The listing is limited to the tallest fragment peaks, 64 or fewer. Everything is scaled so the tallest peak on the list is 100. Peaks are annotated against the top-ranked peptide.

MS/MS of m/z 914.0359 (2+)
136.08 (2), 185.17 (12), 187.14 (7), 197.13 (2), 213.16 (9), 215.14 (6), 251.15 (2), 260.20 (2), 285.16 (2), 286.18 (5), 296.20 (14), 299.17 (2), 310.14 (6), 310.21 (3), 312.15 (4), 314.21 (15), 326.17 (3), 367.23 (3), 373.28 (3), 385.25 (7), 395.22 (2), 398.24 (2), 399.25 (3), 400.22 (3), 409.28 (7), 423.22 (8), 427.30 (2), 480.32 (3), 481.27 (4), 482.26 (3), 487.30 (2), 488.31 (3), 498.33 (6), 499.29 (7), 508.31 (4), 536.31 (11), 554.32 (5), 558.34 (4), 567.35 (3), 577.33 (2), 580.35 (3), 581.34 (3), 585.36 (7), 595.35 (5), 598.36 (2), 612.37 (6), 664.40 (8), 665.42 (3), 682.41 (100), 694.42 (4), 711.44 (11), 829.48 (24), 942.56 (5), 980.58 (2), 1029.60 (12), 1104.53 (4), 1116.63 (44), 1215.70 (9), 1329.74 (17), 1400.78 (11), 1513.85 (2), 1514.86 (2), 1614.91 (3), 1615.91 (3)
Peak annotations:
| m/z | ion |
|---|---|
| 260.20 | y2+ +IK |
| 373.28 | y3+ +L |
| 488.31 | y4+ +D |
| 585.36 | y5+ +P |
| 682.41 | y6+ +P |
| 829.48 | y7+ +F |
| 942.56 | y8+ +L |
| 1029.60 | y9+ +S |
| 1116.63 | y10+ +S |
| 1215.70 | y11+ +V |
| 1329.74 | y12+ +N |
| 1400.78 | y13+ +A |
| 1513.85 | y14+ +L |
| 1614.91 | y15+ +T |
| 213.16 | b2+ +VI |
| 314.21 | b3+ +T |
| 498.33 | b5+ +LA |
| 612.37 | b6+ +N |
| 711.44 | b7+ +V |
| 567.35 | y5-H2O+ |
| 664.40 | y6-H2O+ |
| 296.20 | b3-H2O+ |
| 409.28 | b4-H2O+ |
| 595.35 | b6-NH3+ |
| 694.42 | b7-NH3+ |
| 980.58 | b10-H2O+ |
| 185.17 | a2+ |
| 187.14 | internal IT-CO |
| 197.13 | internal IT-H2O |
| 215.14 | internal IT |
| 285.16 | internal ANV |
| 286.18 | internal TLA |
| 299.17 | internal LAN |
| 310.14 | internal PPD |
| 326.17 | internal PDL |
| 398.24 | internal LANV |
| 400.22 | internal TLAN |
| 423.22 | internal PPDL |
| 536.31 | internal PPDLI |
| 1514.86 | y14+ iso1 |
| 1615.91 | y15+ iso1 |
Rank 1: VITLANVSSLFPPDLIK
Confidence: high, 99%
PTMs: none; Elemental formula: C86H143N19O24; Precursor error: +1.0 ppm; Matched intensity: 84%; Bonds covered: 14 of 16; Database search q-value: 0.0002; Species: Helicobacter pylori; Order not fixed by the main ion series: V1-I2, I16-K17

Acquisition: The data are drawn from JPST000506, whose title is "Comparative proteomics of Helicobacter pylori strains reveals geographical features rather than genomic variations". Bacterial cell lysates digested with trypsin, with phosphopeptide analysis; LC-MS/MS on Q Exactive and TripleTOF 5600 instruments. The sample: organism: Helicobacter pylori. The digestion used trypsin.